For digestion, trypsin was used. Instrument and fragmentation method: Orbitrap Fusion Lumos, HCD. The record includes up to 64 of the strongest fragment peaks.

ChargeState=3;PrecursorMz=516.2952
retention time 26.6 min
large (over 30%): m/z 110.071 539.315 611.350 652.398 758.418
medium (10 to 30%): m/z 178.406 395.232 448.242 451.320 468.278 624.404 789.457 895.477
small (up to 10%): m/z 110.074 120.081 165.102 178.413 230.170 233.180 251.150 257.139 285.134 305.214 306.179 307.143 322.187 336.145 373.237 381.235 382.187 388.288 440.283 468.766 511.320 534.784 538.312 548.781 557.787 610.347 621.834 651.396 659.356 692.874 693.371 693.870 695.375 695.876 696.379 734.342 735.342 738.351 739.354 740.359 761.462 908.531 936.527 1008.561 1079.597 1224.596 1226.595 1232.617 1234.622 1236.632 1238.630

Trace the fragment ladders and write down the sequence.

The precursor sits at m/z 516.2952 with charge 3+, so the neutral mass is 1545.864 Da.

In the y series, reading runs from the C-terminus and begins at water plus a proton (19.018):
y1 451.320: +432.302 = K(+304.21)
y2 611.350: +160.030 = C(+57.02)
y3 758.418: +147.068 = F
y4 895.477: +137.059 = H
y5 1008.561: +113.084 = L/I
y6 1079.597: +71.036 = A
Last y ion to whole peptide (MH+): 467.27 = Y with the terminal +304.21

b ladder (N-terminus first), start = proton (1.007):
b1 468.278: +467.271 = Y with the terminal +304.21
b2 539.315: +71.037 = A
b3 652.398: +113.083 = L/I
b4 789.457: +137.059 = H
b5 936.527: +147.070 = F
MH+ less water exceeds the last b ion by 592.33, corresponding to possibly C(+57.02) + K(+304.21) (order not shown)

[+304.2071]-YAIHFC[+57.0215]K[+304.2071] is the matched peptide, and its calculated mass is 1545.862 Da. Note that the steps do not separate L from I.

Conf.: near certain
Ions assigned: b3 at 652.398; imm. H at 110.071; b2 at 539.315; y2 at 611.350; y3 at 758.418; y1 at 451.320; b4^2 at 395.232; b1 at 468.278; y4^2 at 448.242; a3 at 624.404; y4 at 895.477; b4 at 789.457; imm. F at 120.081; internal HF-CO at 257.139; internal HF at 285.134; tag ion at 305.214; a4 at 761.462; a2 at 511.320; y2^2 at 306.179; b5^2 at 468.766; a1 at 440.283; y5 at 1008.561; b6^2 at 548.781; internal IH at 251.150; b5 at 936.527; y6 at 1079.597; internal AIH at 322.187; a5 at 908.531